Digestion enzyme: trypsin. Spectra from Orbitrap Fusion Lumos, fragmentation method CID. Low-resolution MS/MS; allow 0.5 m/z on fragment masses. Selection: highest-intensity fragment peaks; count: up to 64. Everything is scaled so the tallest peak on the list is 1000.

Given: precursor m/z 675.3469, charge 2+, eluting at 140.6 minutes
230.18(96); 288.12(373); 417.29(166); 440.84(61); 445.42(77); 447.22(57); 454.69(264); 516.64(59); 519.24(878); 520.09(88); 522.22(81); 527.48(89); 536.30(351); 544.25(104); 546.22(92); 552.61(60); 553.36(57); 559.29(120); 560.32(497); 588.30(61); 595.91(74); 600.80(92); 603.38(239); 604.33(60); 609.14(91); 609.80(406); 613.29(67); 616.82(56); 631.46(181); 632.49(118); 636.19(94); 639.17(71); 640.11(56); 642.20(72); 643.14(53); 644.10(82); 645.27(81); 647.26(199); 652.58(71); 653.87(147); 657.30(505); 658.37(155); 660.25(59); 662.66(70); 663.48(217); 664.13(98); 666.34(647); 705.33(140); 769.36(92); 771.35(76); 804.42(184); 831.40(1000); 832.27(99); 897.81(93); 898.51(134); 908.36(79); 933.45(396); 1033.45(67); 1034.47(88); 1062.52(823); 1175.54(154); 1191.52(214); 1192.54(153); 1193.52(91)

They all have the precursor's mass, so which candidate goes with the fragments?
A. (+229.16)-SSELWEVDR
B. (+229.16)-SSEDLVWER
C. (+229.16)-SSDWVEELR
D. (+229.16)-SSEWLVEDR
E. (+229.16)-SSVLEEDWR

Answer: C
b and y ions with a match: 3 for A, 2 for B, 12 for C, 4 for D and 3 for E.

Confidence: 99%
Ions assigned:
y2	288.12
y3	417.29
b3	519.24
b3 iso1	520.09
y4	546.22
precursor-H2O^2+	666.34
b4	705.33
b5	804.42
y6	831.40
y6 iso1	832.27
b6	933.45
y8	1033.45
a7	1034.47
b7	1062.52
b8	1175.54